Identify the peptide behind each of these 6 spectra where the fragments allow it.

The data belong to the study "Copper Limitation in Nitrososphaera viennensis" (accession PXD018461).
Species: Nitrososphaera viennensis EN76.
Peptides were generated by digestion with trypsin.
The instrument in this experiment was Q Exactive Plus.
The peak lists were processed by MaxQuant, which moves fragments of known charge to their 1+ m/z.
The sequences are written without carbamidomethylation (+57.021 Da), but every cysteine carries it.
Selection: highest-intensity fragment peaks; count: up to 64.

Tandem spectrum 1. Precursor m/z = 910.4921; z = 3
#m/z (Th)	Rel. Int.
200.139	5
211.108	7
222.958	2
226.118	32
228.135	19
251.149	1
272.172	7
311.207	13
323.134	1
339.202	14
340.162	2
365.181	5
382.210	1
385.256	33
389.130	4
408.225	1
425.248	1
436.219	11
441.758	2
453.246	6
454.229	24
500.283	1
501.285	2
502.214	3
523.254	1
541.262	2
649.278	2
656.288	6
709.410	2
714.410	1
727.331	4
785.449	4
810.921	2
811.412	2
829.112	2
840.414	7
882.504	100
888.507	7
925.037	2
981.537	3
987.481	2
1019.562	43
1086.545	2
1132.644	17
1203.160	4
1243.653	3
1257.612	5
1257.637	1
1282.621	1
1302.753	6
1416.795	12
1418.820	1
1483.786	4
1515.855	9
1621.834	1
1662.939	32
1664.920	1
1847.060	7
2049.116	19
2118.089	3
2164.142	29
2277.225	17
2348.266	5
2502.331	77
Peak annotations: 200.139 = a2; 211.108 = b2-NH3; 226.118 = PGA internal; 228.135 = b2; 251.149 = LH internal; 272.172 = y2; 339.202 = PGAL internal; 340.162 = NPGA internal; 365.181 = b4-NH3; 382.210 = b4; 385.256 = y3; 389.130 = DSDA internal; 425.248 = a5; 436.219 = b5-NH3; 441.758 = y8^2; 453.246 = b5; 454.229 = PGALD internal; 500.283 = y4; 501.285 = y9-H2O^2; 541.262 = PGALDS internal; 714.410 = y6; 785.449 = y7; 882.504 = y8; 888.507 = y16^2; 981.537 = y18^2; 1019.562 = y9; 1132.644 = y10; 1203.160 = y23^2; 1302.753 = y12; 1416.795 = y13; 1515.855 = y14; 1662.939 = y15; 1847.060 = y17; 2049.116 = y19; 2164.142 = y20; 2277.225 = y21; 2348.266 = y22; 2502.331 = y24
Call: INPGALDSDAIFVNGLLHPATLDLPR - secure
From protein: Putative glucosamine-1-phosphate N-acetyltransferase (NVIE_006810, A0A060HMT9)
Protein positions: 67-92
Observed mass: 2728.454 Da

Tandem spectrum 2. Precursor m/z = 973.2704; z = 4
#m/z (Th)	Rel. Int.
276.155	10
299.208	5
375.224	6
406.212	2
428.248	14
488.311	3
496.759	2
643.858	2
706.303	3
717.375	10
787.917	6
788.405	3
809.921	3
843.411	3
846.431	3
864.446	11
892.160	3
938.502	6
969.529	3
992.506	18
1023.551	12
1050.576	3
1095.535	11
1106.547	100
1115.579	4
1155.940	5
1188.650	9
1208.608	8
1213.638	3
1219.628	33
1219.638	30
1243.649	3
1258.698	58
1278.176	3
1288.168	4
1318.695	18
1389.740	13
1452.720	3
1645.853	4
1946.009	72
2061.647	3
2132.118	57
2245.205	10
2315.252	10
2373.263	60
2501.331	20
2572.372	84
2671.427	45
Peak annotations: 276.155 = y2; 299.208 = b3; 375.224 = y3; 428.248 = b4; 488.311 = y4; 496.759 = b9^2; 717.375 = b7; 787.917 = b15^2; 846.431 = b8-H2O; 864.446 = b8; 992.506 = b9; 1106.547 = b10; 1219.628 = b11; 1258.698 = y11; 1278.176 = y24-NH3^2; 1318.695 = b12; 1389.740 = b13; 1645.853 = b16; 2132.118 = y19; 2245.205 = y20; 2373.263 = y22; 2501.331 = y23; 2572.372 = y24; 2671.427 = y25
Call: KAVETTSFQNIVAQGAISGLKEFPDDRDIASLLVEK - probable
From protein: Putative membrane alanyl aminopeptidase (NVIE_018390, A0A060HHL3)
Protein positions: 660-695
Observed mass: 3889.052 Da

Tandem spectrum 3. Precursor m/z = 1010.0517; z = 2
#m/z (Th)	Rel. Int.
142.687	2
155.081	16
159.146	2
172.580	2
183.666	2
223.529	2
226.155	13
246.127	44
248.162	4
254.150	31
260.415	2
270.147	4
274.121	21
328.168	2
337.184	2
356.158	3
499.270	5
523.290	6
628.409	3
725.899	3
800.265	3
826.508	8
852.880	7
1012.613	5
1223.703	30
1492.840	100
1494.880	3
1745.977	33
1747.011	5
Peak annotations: 155.081 = PG internal; 226.155 = KP internal; 246.127 = a2; 248.162 = y2; 254.150 = PGV internal; 270.147 = PAT internal; 274.121 = b2; 523.290 = PGVPAT internal; 628.409 = y6; 826.508 = y8; 1223.703 = y12; 1492.840 = y15; 1745.977 = y18
Call: CIPGVPATPDGKPTPAVITK - probable
From protein: UPF0284 protein NVIE_002360 (NVIE_002360, A0A060HMM6)
Protein positions: 69-88
Observed mass: 2018.089 Da

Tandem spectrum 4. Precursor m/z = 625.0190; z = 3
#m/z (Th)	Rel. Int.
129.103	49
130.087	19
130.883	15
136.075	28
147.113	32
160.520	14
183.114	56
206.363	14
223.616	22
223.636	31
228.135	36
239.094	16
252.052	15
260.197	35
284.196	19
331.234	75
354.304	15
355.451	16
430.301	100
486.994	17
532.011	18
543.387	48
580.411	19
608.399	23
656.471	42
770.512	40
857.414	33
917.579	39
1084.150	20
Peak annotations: 129.103 = y1-H2O; 130.087 = y1-NH3; 147.113 = y1; 228.135 = b2; 260.197 = y2; 284.196 = IVA internal; 331.234 = y3; 430.301 = y4; 543.387 = y5; 656.471 = y6; 770.512 = y7; 917.579 = y8
Call: LNDQEKEVFNLIVALK - secure
From protein: Probable translation initiation factor IF-2 (aIF-2, A0A060HQ01)
Protein positions: 571-586
Observed mass: 1872.035 Da

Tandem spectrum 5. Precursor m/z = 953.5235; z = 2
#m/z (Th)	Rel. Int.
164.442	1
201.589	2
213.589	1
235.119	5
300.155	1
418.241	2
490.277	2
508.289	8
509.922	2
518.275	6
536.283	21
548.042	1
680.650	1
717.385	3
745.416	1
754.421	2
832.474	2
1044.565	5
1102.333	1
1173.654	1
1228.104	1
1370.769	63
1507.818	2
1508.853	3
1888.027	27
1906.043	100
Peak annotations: 235.119 = HP internal; 300.155 = b3; 418.241 = y4; 508.289 = a5; 518.275 = b5-H2O; 536.283 = b5; 717.385 = y7; 745.416 = y14-H2O^2; 754.421 = y14^2; 832.474 = y16^2; 1044.565 = y10; 1370.769 = y13; 1507.818 = y14; 1906.043 = p
Call: ELGVHPTKVVEGIESGVR - probable
From protein: Putative chaperonin Hsp60/Cpn60/TCP-1 (NVIE_014730, A0A060HGG3)
Protein positions: 119-136
Observed mass: 1905.032 Da

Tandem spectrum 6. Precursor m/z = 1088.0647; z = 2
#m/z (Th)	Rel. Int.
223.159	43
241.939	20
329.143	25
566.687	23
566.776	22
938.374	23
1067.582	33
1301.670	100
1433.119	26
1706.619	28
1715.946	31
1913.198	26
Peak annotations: 329.143 = b4-H2O; 1067.582 = y9; 1301.670 = y11
Call: STSALATEISFPLEYIAFSK - uncertain
Observed mass: 2174.115 Da